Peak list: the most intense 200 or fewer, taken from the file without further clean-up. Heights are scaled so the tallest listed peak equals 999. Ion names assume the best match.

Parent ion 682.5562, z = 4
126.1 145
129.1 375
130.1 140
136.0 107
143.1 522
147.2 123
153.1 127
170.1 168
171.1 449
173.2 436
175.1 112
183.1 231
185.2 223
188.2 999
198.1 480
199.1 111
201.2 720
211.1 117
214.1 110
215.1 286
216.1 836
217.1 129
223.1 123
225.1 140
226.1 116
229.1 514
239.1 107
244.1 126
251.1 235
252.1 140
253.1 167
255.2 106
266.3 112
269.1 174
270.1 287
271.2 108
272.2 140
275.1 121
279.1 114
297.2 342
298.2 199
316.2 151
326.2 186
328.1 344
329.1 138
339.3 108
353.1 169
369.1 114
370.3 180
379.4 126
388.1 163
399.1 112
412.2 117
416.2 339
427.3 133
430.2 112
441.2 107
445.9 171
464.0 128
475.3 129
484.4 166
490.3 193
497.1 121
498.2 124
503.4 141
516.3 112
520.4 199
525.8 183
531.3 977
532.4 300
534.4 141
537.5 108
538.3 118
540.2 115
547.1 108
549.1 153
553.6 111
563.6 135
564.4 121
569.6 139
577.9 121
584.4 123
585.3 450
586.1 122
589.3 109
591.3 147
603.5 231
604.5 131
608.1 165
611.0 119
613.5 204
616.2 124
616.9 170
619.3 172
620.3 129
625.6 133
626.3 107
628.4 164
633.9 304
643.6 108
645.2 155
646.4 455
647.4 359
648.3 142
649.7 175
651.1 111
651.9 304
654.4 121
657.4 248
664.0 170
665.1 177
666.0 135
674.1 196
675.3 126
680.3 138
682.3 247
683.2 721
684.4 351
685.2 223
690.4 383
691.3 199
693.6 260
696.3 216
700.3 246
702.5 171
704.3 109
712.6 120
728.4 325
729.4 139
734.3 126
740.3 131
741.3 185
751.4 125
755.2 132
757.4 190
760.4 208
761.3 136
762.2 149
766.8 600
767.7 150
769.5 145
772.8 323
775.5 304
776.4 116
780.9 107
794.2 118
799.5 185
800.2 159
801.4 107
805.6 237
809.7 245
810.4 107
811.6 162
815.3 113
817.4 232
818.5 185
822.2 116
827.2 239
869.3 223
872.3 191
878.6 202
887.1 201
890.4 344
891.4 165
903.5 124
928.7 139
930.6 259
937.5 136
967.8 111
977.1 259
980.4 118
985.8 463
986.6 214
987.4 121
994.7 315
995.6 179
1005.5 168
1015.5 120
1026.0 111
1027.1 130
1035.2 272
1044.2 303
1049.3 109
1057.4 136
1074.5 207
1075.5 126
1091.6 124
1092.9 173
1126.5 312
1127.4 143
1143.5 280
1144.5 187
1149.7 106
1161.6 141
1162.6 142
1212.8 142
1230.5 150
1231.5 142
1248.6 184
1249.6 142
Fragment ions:
y1+ +K	147.2
y3+ +RL	416.2
y4+ +D	531.3
y5+ +D	646.4
y6+ +E	775.5
y7+ +D	890.4
y8+ +D	1005.5
y19++	1149.7
y19+++	766.8
b2+ +NT	216.1
b4+ +VD	430.2
b17++	977.1
b17+++	651.9
y1-H2O+	129.1
y5-H2O+	628.4
y9-H3PO4+	1074.5
b3-H2O+	297.2
b4-H2O+	412.2
a2+	188.2
y17-H3PO4++ or b9+	994.7
y4+ M+1	532.4
y6+ M+1	776.4
y7+ M+1	891.4
y9-H3PO4+ M+1	1075.5
Leading candidate: NTVDLVNTHHLHSSS[+79.9663]DDEDDRLK - 50%; alternatively NTVDLVNTHHLHSS[+79.9663]SDDEDDRLK - 20%; alternatively NTVDLVNTHHLHS[+79.9663]SSDDEDDRLK - 20%; alternatively NTVDLVNT[+79.9663]HHLHSSSDDEDDRLK - 10%
These differ only in where the modification sits.
Organism: Mus musculus

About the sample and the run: The sample was sourced from Mus musculus. Measurements were performed with Orbitrap Fusion Lumos as the instrument. Fragments were measured at unit resolution, so match them within 0.5 m/z.